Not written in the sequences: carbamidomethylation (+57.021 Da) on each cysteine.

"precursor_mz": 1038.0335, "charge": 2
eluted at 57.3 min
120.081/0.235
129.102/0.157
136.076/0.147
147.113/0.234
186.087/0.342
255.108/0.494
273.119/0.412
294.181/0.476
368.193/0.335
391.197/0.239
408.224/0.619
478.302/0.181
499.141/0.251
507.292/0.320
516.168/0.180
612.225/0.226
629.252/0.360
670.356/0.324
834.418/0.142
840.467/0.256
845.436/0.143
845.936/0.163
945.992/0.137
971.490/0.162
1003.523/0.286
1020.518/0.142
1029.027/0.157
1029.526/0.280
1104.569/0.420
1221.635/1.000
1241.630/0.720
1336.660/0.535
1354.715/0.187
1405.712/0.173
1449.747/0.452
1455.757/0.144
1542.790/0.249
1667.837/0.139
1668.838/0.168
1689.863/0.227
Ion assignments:
y1 +K	147.11
y2 +F	294.18
y3 +N	408.22
y4 +V	507.29
y5 +Y	670.36
y7 +GL	840.47
y8 +Y	1003.52
y9 +T	1104.57
y10 +H	1241.63
y11 +I	1354.72
y12 +T	1455.76
y13 +S	1542.79
y14 +F	1689.86
y14++	845.44
b2 +GQ	186.09
b3 +S	273.12
b9	971.49
b13	1405.71
b15 +YV	1667.84
b15++	834.42
y1-H2O	129.10
y3-NH3	391.20
b3-H2O	255.11
b4-H2O	368.19
precursor-H2O++	1029.03
precursor-NH3++	1029.53
Imm-F	120.08
Imm-Y	136.08
y14++ iso1	845.94
b15 iso1	1668.84
Proposed peptide: GQSIFSTIHTYGLYVNFK
Match probability: 0.99
PTMs: none; Calculated mass: 2074.0524 Da; Intensity explained: 71%; Bond coverage: 15 of 17

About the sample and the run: The specimen is from Homo sapiens. The protease used was trypsin. MS2 fragmentation method: HCD.